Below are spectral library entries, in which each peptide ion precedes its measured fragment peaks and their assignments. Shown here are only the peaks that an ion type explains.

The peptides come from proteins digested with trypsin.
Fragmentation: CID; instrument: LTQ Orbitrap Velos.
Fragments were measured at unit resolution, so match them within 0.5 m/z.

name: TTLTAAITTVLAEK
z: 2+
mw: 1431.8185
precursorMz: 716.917
mass: [298.15, 347.24, 460.32, 470.28, 488.27, 541.36, 559.36, 654.47, 660.44, 661.41, 672.47, 673.44, 708.01, 761.50, 762.53, 773.49, 856.54, 874.54, 875.60, 945.56, 946.64, 973.68, 1016.59, 1086.69, 1117.64, 1230.81]
RelativeIntensity: [9, 19, 28, 17, 11, 23, 38, 27, 53, 9, 21, 9, 25, 95, 10, 13, 18, 89, 11, 100, 13, 11, 46, 15, 38, 14]
ann: ["b3-H2O", "y3", "y4", "b5-H2O", "b5", "b6-H2O or y5-H2O", "y5 or b6", "b7-H2O", "y6", "y6 13C", "b7", "b7 13C", "precursor-H2O^2", "y7", "y7 13C", "b8", "b9-H2O or y8-H2O", "y8", "y8 13C", "y9", "y9 13C", "b10", "y10", "b11", "y11", "y12"]
Est. probability: 0.99

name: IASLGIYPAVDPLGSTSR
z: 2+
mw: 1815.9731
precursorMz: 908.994
mass: [442.19, 537.28, 555.26, 631.85, 690.39, 700.25, 717.34, 718.35, 719.31, 773.55, 817.02, 832.37, 833.34, 886.52, 887.59, 931.35, 932.36, 967.42, 985.52, 986.55, 1002.52, 1099.54, 1262.58, 1263.57, 1375.62, 1376.72, 1432.60, 1433.65]
RelativeIntensity: [2, 5, 3, 4, 3, 12, 17, 10, 2, 2, 3, 14, 2, 3, 1, 4, 1, 2, 5, 2, 2, 100, 42, 16, 4, 1, 6, 3]
ann: ["b5", "b6-H2O", "b6", "y12^2", "a7", "b7-H2O or y7-NH3", "y7", "b7", "b7 13C", "y15^2", "y16^2", "y8", "y8 13C", "b9", "b9 13C", "y9", "y9 13C", "b10-H2O", "b10", "b10 13C", "y10", "y11", "y12", "y12 13C", "y13", "y13 13C", "y14", "y14 13C"]
Est. probability: 0.99